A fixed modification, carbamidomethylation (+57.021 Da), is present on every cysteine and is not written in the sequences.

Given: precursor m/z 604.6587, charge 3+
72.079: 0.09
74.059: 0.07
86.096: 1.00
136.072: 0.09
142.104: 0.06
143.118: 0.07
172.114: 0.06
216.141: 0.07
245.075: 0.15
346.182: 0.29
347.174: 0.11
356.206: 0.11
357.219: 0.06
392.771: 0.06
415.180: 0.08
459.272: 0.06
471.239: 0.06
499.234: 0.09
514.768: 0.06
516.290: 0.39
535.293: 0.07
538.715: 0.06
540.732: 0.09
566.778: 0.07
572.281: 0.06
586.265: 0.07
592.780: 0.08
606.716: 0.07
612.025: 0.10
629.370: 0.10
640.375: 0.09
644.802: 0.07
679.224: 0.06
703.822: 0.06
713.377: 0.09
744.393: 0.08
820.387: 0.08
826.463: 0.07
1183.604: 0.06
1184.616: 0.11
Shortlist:
- LELIEDLLEDIGLGNR, 0.90
Mods: none
Formula: C79H134N20O28
Calculated monoisotopic mass: 1810.9676 Da
Precursor error: -7.4 ppm
Share of listed intensity explained: 52%
Bond coverage: 7 of 15
From protein: guanosine-3',5'-bis(diphosphate) 3'-diphosphatase (spoT, A0A7L9GJJ6)
Location: 519-534
Species: Pseudomonas taiwanensis
Annotation: 86.096 [L/I immonium], 516.290 [y5], 346.182 [y3], 245.075 [int(ED)], 629.370 [y6], 713.377 [b6], 415.180 [int(EDIG)], 744.393 [y7], 826.463 [b7], 459.272 [y4], 1183.604 [b10]

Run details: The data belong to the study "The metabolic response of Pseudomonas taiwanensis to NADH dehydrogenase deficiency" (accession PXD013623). The sample under study is from Pseudomonas taiwanensis. Sample details: strain: VLB120; material: cells. Digestion was done with trypsin. Mass spectrometer used: 6550 iFunnel Q-TOF LC/MS.